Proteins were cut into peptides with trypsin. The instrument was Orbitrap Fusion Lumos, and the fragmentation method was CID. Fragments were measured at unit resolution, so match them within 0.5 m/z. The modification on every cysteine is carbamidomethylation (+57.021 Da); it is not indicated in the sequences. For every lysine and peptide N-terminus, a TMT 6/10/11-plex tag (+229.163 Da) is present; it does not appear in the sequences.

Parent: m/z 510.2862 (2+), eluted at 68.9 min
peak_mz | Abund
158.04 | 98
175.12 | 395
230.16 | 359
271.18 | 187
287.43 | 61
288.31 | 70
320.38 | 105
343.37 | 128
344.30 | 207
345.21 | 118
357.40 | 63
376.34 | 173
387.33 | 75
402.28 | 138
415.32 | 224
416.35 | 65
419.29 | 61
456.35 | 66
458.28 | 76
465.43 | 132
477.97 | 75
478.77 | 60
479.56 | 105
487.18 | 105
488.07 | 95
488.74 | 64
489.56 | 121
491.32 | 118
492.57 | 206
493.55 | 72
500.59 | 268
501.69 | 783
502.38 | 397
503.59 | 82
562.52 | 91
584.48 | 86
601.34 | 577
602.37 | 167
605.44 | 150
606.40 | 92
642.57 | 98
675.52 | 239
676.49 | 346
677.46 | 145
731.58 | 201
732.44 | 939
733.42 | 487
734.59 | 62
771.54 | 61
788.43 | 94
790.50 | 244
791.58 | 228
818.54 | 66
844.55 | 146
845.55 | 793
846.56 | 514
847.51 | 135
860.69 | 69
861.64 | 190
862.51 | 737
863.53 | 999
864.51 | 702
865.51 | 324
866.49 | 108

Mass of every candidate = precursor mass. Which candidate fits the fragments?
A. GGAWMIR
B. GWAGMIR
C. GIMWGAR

A, namely GGAWMIR.

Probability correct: 99%
Peak labels: {"y1": 175.12, "y2": 288.31, "y3": 419.29, "y4": 605.44, "y5": 676.49, "y6": 733.42, "b1": 287.43, "b2": 344.30, "b3": 415.32, "b4": 601.34, "b5": 732.44, "b6": 845.55, "y3-NH3": 402.28, "a3": 387.33, "parent-H2O²⁺": 501.69, "b3 M+1": 416.35, "b4 M+1": 602.37, "y5 M+1": 677.46, "y6 M+1": 734.59, "b6 M+1": 846.56}